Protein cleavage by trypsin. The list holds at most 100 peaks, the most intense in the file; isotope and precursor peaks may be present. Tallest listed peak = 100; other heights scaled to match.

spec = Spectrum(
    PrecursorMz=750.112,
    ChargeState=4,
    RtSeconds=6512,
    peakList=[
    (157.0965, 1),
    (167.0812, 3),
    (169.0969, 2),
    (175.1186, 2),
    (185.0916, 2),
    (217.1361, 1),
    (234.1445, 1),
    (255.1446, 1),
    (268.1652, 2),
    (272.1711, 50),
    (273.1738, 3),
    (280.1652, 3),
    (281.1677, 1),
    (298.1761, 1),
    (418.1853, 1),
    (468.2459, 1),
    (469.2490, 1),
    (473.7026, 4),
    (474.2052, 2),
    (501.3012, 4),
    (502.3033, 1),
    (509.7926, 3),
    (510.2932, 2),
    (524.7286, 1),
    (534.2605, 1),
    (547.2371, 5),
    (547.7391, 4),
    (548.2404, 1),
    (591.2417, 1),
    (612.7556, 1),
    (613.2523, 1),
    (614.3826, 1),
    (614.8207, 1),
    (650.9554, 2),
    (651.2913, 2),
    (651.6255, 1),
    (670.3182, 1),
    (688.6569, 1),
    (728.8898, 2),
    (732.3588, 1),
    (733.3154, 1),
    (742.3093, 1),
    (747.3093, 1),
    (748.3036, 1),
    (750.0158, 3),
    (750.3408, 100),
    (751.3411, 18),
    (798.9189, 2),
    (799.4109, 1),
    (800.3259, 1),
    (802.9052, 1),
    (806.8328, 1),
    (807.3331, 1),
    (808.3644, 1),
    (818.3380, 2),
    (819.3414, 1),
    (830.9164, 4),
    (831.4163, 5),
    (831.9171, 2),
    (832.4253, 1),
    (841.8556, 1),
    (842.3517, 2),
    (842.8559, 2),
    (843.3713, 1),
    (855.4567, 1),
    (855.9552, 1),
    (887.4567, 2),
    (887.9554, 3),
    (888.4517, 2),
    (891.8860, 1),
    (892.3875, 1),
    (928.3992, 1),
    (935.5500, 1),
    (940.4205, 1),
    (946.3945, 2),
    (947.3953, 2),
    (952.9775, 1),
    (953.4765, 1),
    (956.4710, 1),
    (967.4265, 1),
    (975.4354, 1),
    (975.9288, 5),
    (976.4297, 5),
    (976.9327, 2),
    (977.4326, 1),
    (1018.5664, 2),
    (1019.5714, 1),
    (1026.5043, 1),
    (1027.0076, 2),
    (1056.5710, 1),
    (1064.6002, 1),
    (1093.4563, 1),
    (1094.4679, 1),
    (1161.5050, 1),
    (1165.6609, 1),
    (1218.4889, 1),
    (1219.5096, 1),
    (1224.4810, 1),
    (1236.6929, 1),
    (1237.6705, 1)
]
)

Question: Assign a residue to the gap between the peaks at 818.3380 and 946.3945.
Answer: Taking the difference yields 128.0565, in agreement with glutamine (Q), residue mass 128.0586.

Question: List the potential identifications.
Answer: EHHDDLAQFMLGM[+15.9949]GYATEALHLPGISK (almost certain)

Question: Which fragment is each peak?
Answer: b9 2+ = 547.2371 | y16 2+ iso1 = 831.4163 | b8 2+ = 473.7026 | y5 = 501.3012 | y16 2+ = 830.9164 | b9 2+ iso1 = 547.7391 | y17 2+ iso1 = 887.9554 | b8 = 946.3945 | b7 = 818.3380 | y17 2+ = 887.4567 | b8 2+ iso1 = 474.2052 | b8 iso1 = 947.3953 | y14 2+ = 728.8898 | int. LPG = 268.1652 | y19 2+ iso1 = 1027.0076 | y16 2+ iso2 = 831.9171 | y17 2+ iso2 = 888.4517 | y16-CH4SO 2+ = 798.9189 | b9 = 1093.4563 | y6 = 614.3826 | y2 = 234.1445 | b9 iso1 = 1094.4679 | y5 iso1 = 502.3033 | y12 = 1236.6929 | y9 = 935.5500 | y17-CH4SO 2+ = 855.4567 | y18 2+ iso1 = 953.4765 | y16 2+ iso3 = 832.4253 | y19 2+ = 1026.5043 | b8-H2O = 928.3992 | y18 2+ = 952.9775 | b10 2+ iso1 = 613.2523 | b10 2+ = 612.7556 | b9 2+ iso2 = 548.2404 | y11 = 1165.6609 | b6 = 747.3093 | y17-CH4SO 2+ iso1 = 855.9552 | y10 = 1064.6002 | b7 iso1 = 819.3414 | b7-H2O = 800.3259

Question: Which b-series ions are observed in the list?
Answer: b6, b7, b8, b9 and b10.